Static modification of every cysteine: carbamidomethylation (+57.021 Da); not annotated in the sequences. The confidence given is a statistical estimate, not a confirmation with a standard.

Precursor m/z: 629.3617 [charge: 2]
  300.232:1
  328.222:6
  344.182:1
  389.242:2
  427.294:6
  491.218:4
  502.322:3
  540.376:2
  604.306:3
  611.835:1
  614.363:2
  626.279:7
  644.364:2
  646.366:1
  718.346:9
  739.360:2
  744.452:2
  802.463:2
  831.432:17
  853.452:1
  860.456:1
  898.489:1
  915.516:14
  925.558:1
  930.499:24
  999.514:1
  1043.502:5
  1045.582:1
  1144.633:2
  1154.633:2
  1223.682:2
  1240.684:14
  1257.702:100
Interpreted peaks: 491.22 is y4, 604.31 is y5 +L, 718.35 is y6 +N, 831.43 is y7 +I, 930.50 is y8 +V, 1144.63 is y9 +K(hib), 328.22 is b2 +LK(hib), 427.29 is b3 +V, 540.38 is b4 +I, 300.23 is a2
Best hit: LK(hib)VINLSDNR
Estimated confidence: 0.90
Runners-up: n/a
Mods: hydroxyisobutyrylation on K2
Theoretical neutral mass: 1256.7088 Da
Share of listed intensity explained: 30%
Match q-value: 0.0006
Protein: Erbin (Erbin, Q80TH2)
Residues: 370-379
Species: Mus musculus
Observed mass: 1256.709 Da
Order not shown by the fragments: S7-R10

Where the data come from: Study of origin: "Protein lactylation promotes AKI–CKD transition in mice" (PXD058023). The material is from Mus musculus. Sample details: material: kidney. Protein digestion was performed with trypsin. The data come from timsTOF Pro. Processing: isotope clusters collapsed and converted to charge 1; other peaks left as measured.